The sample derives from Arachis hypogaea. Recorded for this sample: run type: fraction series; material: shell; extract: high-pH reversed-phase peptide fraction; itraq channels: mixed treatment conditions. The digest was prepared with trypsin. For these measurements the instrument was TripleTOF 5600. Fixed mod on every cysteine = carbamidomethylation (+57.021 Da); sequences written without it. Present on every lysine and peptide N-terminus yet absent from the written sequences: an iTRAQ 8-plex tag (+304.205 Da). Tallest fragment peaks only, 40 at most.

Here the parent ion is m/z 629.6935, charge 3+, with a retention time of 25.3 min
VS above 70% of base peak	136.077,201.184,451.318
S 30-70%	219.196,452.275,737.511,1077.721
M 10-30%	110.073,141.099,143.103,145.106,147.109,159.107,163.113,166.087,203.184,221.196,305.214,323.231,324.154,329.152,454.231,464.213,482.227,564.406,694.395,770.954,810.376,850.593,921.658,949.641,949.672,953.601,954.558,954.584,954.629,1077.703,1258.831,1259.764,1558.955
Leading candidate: KLVQPPEGTYF - high, 99%
Modified residues: only the fixed ones; Molecular formula: C75[13C]14H139N19[15N]2O23; Error: -9.3 ppm; Share of listed intensity explained: 34%; Bond coverage: 6 of 10; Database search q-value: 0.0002; From protein: UBC core domain-containing protein (Ahy_A02g005656, A0A445E7J6); Position in protein: 136-146; Observed mass: 1886.059 Da; Order not fixed by the main ion series: P5-T9
Peak assignments:
mz,ion
136.077,imm. Y
166.087,y1
305.214,intact tag
329.152,y2
482.227,PPEGT internal
737.511,b1
810.376,y7
850.593,b2
921.658,a3
949.672,b3
1077.721,b4
1558.955,b9